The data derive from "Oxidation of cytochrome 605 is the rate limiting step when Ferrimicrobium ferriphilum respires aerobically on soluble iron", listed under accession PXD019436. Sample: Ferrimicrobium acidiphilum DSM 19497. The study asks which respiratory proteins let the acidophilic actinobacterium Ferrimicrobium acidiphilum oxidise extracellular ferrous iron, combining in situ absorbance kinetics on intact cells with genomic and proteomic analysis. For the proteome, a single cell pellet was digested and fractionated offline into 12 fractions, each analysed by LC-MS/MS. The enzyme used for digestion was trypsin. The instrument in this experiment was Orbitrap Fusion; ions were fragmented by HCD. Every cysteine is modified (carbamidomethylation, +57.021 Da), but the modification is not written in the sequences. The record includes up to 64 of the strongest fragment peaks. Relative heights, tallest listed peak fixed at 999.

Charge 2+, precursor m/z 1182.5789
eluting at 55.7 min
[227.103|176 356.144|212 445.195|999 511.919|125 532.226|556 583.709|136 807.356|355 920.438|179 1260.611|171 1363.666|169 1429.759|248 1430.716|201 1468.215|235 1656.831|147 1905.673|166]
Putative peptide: TLNAFLGGLWQDGALFGASPEEA
Confidence: low, 60%
Close rivals: something else - low, 40%
Observed mass: 2363.143 Da
Ions assigned:
445.195: y4
532.226: y5
807.356: y8
356.144: internal-PEE
920.438: y9
227.103: internal-PE